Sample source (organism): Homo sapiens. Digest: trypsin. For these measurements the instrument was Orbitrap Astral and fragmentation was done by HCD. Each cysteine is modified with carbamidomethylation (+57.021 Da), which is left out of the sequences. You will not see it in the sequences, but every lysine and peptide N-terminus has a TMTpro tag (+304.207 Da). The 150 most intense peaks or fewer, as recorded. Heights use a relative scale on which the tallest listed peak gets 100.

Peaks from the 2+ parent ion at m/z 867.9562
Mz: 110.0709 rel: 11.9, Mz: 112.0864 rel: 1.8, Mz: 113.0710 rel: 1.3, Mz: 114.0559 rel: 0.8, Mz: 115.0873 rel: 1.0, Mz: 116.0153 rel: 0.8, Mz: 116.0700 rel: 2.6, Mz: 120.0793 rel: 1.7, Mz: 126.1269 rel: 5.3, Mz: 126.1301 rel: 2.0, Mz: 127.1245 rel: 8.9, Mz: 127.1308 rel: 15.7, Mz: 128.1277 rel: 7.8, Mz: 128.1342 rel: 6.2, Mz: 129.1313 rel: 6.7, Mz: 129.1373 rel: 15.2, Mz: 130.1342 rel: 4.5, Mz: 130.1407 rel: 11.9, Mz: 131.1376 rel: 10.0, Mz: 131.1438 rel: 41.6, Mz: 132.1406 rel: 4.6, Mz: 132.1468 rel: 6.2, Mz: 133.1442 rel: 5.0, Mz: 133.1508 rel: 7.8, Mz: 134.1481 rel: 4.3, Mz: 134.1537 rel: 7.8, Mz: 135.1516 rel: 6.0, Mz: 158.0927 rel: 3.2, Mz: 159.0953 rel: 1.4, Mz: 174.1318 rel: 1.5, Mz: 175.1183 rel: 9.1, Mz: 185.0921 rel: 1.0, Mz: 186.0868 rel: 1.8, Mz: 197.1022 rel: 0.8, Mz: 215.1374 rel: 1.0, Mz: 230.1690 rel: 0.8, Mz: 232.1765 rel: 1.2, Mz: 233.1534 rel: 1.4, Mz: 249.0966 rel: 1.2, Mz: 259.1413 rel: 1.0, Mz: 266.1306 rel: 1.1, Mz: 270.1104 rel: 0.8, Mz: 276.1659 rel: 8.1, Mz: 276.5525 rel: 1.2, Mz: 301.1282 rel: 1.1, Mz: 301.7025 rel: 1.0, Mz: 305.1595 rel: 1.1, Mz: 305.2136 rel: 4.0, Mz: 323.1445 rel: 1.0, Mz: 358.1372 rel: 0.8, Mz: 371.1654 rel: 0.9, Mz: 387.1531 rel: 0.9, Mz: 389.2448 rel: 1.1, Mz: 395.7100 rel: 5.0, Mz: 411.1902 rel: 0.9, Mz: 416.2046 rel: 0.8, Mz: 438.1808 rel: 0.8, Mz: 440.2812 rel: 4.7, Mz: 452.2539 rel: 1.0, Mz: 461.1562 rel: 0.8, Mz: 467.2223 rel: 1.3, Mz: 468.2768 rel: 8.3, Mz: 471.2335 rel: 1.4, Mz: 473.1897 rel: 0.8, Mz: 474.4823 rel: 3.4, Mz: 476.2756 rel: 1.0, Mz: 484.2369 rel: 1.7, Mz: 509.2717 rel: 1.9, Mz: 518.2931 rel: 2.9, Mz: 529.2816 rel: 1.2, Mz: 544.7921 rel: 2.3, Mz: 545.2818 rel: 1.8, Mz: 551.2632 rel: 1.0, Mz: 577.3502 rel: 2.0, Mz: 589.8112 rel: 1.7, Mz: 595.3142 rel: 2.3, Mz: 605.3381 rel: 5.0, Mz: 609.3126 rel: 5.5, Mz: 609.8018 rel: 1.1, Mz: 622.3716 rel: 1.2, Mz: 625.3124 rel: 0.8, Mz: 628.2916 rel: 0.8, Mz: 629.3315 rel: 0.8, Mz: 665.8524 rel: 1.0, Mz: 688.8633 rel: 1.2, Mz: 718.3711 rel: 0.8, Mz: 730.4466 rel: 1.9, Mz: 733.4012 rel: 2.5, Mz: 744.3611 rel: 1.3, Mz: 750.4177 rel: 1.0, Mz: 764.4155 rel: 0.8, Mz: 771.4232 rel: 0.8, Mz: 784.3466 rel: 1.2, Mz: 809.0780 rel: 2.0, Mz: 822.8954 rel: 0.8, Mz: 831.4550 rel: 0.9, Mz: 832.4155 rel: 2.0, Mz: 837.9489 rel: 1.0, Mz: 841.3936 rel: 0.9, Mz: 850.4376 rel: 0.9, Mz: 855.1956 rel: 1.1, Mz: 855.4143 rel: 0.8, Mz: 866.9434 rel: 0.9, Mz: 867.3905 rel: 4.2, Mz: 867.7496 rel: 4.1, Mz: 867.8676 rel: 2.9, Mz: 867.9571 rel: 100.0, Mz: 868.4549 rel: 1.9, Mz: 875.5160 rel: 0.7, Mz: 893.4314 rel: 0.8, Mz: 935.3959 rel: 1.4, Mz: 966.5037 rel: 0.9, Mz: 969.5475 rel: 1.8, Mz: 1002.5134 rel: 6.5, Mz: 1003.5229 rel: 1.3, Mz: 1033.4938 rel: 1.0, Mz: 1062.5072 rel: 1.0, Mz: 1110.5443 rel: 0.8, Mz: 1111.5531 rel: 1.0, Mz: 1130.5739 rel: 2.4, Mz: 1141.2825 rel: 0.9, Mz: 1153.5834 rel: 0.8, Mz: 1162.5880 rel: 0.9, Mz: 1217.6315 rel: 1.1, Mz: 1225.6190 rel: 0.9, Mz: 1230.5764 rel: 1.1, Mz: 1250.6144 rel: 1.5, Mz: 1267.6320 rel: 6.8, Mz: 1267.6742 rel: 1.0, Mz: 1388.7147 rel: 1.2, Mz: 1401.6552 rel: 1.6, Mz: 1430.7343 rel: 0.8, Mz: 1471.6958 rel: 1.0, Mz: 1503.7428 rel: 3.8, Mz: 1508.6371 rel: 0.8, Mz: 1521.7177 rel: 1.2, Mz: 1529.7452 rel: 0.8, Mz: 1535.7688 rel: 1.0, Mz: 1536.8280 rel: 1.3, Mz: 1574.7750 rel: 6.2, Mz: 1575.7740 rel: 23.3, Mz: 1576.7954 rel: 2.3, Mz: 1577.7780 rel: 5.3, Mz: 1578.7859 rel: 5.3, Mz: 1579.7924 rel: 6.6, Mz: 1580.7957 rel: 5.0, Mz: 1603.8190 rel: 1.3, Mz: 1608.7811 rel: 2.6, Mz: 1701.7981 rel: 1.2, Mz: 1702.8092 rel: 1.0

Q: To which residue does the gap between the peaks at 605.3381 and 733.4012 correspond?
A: Gap of 128.0631 observed, consistent with residue mass 128.0586 for glutamine (Q).

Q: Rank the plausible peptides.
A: YHQGINAEIETR, probability 0.99

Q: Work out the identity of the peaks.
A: 110.0709 (immonium H) | 112.0864 (immonium R-NH3) | 126.1269 (reporter) | 126.1301 (reporter) | 127.1245 (reporter) | 127.1308 (reporter) | 128.1277 (reporter) | 128.1342 (reporter) | 129.1313 (reporter) | 129.1373 (reporter) | 130.1342 (reporter) | 130.1407 (reporter) | 131.1376 (reporter) | 131.1438 (reporter) | 132.1406 (reporter) | 132.1468 (reporter) | 133.1442 (reporter) | 133.1508 (reporter) | 134.1481 (reporter) | 134.1537 (reporter) | 135.1516 (reporter) | 158.0927 (y1-NH3) | 175.1183 (y1) | 259.1413 (y2-NH3) | 276.1659 (y2) | 305.2136 (whole tag) | 323.1445 (internal HQG) | 440.2812 (a1) | 468.2768 (b1) | 509.2717 (b6++) | 518.2931 (y4) | 544.7921 (b7++) | 577.3502 (a2) | 605.3381 (b2) | 609.3126 (b8++) | 625.3124 (y11-H2O++) | 629.3315 (y5-H2O) | 665.8524 (b9++) | 718.3711 (y6) | 733.4012 (b3) | 832.4155 (y7) | 867.9571 (parent++) | 868.4549 (parent++ 13C) | 1002.5134 (y9) | 1003.5229 (y9 13C) | 1130.5739 (y10) | 1217.6315 (b8) | 1250.6144 (y11-NH3) | 1267.6320 (y11)

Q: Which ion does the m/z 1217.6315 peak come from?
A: At m/z 1217.6315 the ion is b8, which denotes the first 8 residues (YHQGINAE), charge 1+.